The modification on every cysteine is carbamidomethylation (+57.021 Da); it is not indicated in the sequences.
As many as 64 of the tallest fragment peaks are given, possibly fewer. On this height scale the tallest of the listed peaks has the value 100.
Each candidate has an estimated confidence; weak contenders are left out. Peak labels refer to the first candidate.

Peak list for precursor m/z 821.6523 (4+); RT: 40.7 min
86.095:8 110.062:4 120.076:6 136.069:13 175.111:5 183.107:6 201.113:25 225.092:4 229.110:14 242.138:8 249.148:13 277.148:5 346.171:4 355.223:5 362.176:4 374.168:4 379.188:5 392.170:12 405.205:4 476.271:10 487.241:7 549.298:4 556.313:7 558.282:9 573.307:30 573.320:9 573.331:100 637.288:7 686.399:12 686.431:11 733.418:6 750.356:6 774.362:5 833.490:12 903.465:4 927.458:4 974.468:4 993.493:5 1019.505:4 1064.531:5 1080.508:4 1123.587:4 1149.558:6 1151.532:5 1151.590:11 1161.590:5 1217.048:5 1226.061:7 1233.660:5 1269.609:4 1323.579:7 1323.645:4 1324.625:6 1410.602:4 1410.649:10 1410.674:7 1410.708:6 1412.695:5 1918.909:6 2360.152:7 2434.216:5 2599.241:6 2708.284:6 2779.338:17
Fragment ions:
y5: 573.331
y6: 686.431
y7: 833.490
y10: 1151.590
y12: 1323.645
y13: 1410.674
y14^2: 774.362
y20^2: 1080.508
y23^2: 1269.609
y25^3: 903.465
y26: 2779.338
b23^2: 1226.061
y5-NH3: 556.313
b3-H2O: 374.168
b5-H2O: 558.282
immonium L/I: 86.095
Putative peptide: EVYIAGILQHIEEAGIHSGDSACFIPSTLR (probable)
Calculated mass: 3282.6343 Da
Error: -16.5 ppm
Intensity explained: 38%
Backbone bonds with an ion: 11 of 29
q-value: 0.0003
Neutral mass: 3282.580 Da
Order not fixed by the main ion series: E1-I4, G6-I7, L8-H10, I11-I16, G19-D20, S21-C23, P26-R30

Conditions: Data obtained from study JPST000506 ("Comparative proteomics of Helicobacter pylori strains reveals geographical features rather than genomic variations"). The sample: organism: Helicobacter pylori. Protease for the digest: trypsin.